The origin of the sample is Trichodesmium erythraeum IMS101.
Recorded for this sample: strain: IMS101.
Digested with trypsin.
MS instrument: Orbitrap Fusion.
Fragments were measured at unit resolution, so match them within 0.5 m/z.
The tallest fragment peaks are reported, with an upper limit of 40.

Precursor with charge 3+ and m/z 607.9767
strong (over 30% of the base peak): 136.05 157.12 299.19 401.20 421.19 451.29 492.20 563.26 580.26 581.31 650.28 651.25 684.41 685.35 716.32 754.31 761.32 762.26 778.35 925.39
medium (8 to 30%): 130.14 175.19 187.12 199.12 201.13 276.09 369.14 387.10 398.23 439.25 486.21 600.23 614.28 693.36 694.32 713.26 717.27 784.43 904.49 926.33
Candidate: VAQVSVEAIFQSAAC(cam)NK, 0.99
Mods: carbamidomethylation on C15 | Molecular formula: C78H128N22O26S | Precursor error: -0.4 ppm | Bonds covered: 9 of 16 | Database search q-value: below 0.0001 | Precursor neutral mass: 1820.908 Da
Labelled peaks: y1-NH3 130.14 | b3 299.19 | b4 398.23 | y3 421.19 | y4 492.20 | y5 563.26 | y6 650.28 | y6 M+1 651.25 | b7 or y13(2+) 713.26 | y7 778.35 | b8 784.43 | y8 925.39 | y8 M+1 926.33